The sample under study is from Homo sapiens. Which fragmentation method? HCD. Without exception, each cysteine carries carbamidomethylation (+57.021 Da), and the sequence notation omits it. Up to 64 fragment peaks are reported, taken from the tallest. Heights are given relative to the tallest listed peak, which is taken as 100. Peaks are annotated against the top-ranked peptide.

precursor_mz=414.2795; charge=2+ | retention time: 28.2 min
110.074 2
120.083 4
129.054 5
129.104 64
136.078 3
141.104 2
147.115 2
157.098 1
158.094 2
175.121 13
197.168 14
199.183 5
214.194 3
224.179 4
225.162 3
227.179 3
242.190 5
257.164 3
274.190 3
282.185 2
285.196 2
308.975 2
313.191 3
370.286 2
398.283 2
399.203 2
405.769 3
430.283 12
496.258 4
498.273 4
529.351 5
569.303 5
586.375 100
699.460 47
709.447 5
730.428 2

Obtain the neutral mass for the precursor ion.
The value is 826.544 Da, the product of (m/z − 1.00728) and 2.

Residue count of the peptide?
The peptide has 8 residues.

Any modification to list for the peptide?
Negative.

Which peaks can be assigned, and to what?
y1+ +R 175.121 | y2+ +V 274.190 | y4+ +GV 430.283 | y5+ +V 529.351 | y6+ +G 586.375 | y7+ +I 699.460 | b2+ +KI 242.190 | b4+ +GV 398.283 | y1-NH3+ 158.094 | y2-NH3+ 257.164 | b2-H2O+ 224.179 | b2-NH3+ 225.162 | b3-NH3+ 282.185 | a2+ 214.194 | a4+ 370.286 | p-NH3++ 405.769 | int(GV-CO) 129.104 | int(GV) 157.098 | int(GVGV) 313.191

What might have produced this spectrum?
KIGVGVVR
How sure: almost certain, 99%